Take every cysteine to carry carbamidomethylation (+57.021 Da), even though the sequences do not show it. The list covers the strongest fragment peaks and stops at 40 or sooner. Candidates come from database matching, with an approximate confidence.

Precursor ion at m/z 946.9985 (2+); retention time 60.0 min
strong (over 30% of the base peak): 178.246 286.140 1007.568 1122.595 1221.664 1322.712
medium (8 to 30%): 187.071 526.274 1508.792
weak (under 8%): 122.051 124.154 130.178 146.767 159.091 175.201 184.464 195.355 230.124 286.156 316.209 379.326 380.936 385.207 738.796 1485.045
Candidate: GEVVWTVDPTAVIFFGR
Posterior probability: 99%
Modified residues: none; Calculated mass: 1891.9832 Da; Error: -0.4 ppm; Bond coverage: 8 of 16; From protein: Na(+)-translocating NADH-quinone reductase subunit A (nqrA, A0A2M8TJM8); Position in protein: 234-250; Protein's organism: Prevotella intermedia; Precursor neutral mass: 1891.982 Da
Identified fragments:
m/z 159.091: W immonium
m/z 187.071: b2
m/z 286.140: b3
m/z 286.156: int VW
m/z 385.207: b4
m/z 526.274: y4
m/z 1007.568: y9
m/z 1122.595: y10
m/z 1221.664: y11
m/z 1322.712: y12
m/z 1508.792: y13

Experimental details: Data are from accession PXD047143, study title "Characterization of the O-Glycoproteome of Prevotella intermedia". Organism: Prevotella intermedia ATCC 25611 = DSM 20706. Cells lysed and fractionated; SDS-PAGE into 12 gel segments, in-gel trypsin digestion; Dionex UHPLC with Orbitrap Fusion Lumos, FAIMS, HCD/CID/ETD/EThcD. Sample details: strain: ATCC 25611. The protein sample was treated with trypsin for digestion. Spectra from Orbitrap Fusion Lumos.